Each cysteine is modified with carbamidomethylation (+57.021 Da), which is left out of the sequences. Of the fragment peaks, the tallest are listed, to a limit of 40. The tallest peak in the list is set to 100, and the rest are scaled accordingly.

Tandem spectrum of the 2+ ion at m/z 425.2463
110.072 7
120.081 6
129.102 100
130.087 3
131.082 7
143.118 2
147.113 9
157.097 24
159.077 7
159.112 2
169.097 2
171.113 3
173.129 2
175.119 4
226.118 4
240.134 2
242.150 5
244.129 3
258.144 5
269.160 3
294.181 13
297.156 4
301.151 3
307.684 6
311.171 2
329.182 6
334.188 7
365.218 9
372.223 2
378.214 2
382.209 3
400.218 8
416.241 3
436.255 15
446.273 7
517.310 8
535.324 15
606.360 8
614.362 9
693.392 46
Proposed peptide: GVSAVAAFK, 0.99
Modifications: none; Formula: C39H64N10O11; Calculated mass: 848.4756 Da; Explained intensity: 79%; Bond coverage: 7 of 8; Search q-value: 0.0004; Protein: Molybdenum-pterin binding domain protein (C7S16_6394, A0AAW9CS50); Location: 264-272; Observed mass: 848.478 Da; Residues the ladder does not order: G1-V2
Marked peaks:
120.081: F immonium
129.102: a2+
130.087: y1-NH3+
131.082: int(SA-CO)
143.118: int(AV-CO)
147.113: y1+
157.097: b2+
159.077: int(SA)
171.113: int(AV)
226.118: b3-H2O+
240.134: int(VSA-H2O)
242.150: int(AVA)
244.129: b3+
258.144: int(VSA)
294.181: y2+
297.156: b4-H2O+
329.182: int(SAVA)
365.218: y3+
416.241: precursor-H2O++
436.255: y4+
535.324: y5+
606.360: y6+
693.392: y7+

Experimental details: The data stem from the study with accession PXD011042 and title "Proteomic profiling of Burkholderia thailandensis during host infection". Species in the dataset: Homo sapiens and Burkholderia thailandensis. The study applies BONCAT labelling (azidonorleucine incorporated through an engineered methionyl-tRNA synthetase, then biotin click chemistry and streptavidin enrichment) to Burkholderia thailandensis. It profiles the bacterial proteome during infection of A549 human lung epithelial cells and compares it with bacterial monoculture in LB. Input lysates and enriched eluates were analysed, with three biological replicates per condition for the quantitative comparison. Sample conditions: extract: total lysate (input); fraction: gel band 10. For digestion, trypsin was used. Measurements were performed with Q Exactive as the instrument.